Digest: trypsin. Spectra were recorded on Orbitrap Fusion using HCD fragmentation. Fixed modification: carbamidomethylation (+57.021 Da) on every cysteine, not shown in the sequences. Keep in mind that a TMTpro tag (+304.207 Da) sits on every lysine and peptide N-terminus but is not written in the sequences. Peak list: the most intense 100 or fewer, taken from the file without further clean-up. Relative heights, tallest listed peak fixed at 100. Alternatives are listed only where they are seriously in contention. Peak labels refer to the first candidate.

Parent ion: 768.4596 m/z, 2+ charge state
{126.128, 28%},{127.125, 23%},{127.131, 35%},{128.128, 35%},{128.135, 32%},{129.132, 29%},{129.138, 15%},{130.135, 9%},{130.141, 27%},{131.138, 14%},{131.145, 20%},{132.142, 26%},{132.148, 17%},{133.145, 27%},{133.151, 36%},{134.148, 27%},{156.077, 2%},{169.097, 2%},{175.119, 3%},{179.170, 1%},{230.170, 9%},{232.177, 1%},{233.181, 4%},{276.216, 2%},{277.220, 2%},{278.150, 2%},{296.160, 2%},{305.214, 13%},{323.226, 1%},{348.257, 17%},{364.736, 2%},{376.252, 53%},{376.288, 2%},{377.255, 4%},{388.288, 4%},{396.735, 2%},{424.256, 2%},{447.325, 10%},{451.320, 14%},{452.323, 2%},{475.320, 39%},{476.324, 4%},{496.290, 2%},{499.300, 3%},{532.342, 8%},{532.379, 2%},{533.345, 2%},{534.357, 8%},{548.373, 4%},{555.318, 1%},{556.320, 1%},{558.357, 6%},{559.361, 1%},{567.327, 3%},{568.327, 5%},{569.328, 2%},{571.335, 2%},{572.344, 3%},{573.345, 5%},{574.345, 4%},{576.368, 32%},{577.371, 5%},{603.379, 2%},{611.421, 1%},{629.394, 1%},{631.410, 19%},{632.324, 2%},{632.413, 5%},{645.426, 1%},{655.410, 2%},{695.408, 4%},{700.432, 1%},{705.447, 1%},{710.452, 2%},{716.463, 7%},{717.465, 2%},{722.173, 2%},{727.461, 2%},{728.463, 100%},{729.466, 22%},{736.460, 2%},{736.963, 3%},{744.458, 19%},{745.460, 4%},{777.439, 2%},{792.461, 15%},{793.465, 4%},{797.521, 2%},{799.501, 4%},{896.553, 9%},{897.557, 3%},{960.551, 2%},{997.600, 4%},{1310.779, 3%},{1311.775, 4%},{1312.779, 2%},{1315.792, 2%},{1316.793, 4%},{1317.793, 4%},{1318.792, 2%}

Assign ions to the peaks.
451.320  y1
695.408  y3
792.461  y4
396.735  y4^2
960.551  y6
376.252  b1
475.320  b2
576.368  b3
744.458  b5
534.357  y2-64
631.410  y3-64
728.463  y4-64
364.736  y4-64^2
799.501  y5-64
896.553  y6-64
997.600  y7-64
558.357  b3-18
655.410  b4-18
348.257  a1
447.325  a2
548.373  a3
716.463  a5
736.460  prec-64^2
169.097  int. PA
305.214  cleaved tag
126.128  reporter
127.125  reporter
127.131  reporter
128.128  reporter
128.135  reporter
129.132  reporter
129.138  reporter
130.135  reporter
130.141  reporter
131.138  reporter
131.145  reporter
132.142  reporter
132.148  reporter
133.145  reporter
133.151  reporter
134.148  reporter
377.255  b1 isotope
452.323  y1 isotope
476.324  b2 isotope
559.361  b3-18 isotope
577.371  b3 isotope
632.413  y3-64 isotope
717.465  a5 isotope
729.466  y4-64 isotope
736.963  prec-64^2 isotope
745.460  b5 isotope
793.465  y4 isotope
897.557  y6-64 isotope

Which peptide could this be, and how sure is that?
* AVTPAPPM(+15.99)K (99%)

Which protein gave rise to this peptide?
NADH dehydrogenase [ubiquinone] 1 alpha subcomplex subunit 7 (Ndufa7, F7FE81), residues 93 to 101 (shared; other genes: 1).

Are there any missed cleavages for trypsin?
Missed cleavages: none.

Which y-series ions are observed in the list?
y1, y3, y4 and y6.

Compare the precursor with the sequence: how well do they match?
The theoretical m/z is 768.4592, which gives an error of +0.5 ppm.